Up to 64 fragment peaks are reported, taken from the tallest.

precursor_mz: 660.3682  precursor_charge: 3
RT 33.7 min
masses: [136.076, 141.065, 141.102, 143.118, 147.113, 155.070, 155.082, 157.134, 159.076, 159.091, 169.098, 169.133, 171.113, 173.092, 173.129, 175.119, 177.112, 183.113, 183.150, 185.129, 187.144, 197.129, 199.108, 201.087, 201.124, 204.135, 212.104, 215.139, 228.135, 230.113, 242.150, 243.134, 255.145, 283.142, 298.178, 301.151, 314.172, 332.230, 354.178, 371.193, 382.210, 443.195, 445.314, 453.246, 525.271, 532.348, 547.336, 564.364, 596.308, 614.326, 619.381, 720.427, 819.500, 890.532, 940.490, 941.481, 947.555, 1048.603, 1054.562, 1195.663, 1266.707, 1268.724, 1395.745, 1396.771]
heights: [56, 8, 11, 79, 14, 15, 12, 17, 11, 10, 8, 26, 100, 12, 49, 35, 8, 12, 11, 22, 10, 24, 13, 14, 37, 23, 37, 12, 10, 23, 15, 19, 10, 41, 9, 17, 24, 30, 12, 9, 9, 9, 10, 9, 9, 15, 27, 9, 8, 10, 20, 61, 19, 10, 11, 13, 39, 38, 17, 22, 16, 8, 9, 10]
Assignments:
147.113 y1
332.230 y2
445.314 y3
532.348 y4
619.381 y5
720.427 y6
819.500 y7
890.532 y8
947.555 y9
1048.603 y10
1195.663 y11
1266.707 y12
1395.745 y13
171.113 b2
242.150 b3
382.210 b5-18
453.246 b6-18
143.118 a2
212.104 int(AGT-18)
228.135 int(GAV)
230.113 int(AGT)
301.151 int(AAGT)
314.172 int(ALE)
Assignment: VAAGTALEAFTGAVTSSLK[Carbamidomethyl]K
Match confidence: tentative, 60%
Alternatives: VAAGTALEAFTGAVTSSLKK[Carbamidomethyl] - doubtful, 15%

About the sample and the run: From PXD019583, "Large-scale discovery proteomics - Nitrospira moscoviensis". The sample was obtained from Nitrospira moscoviensis. Conditions of this sample: strain: M-1; genome: NZ_CP011801.1; material: cells; medium: NOB mineral salts medium with nitrite; setting: membrane bioreactor, steady state; extract: membrane protein fraction (DDM solubilised). Digest: trypsin. Tandem mass spectra were obtained on Q Exactive.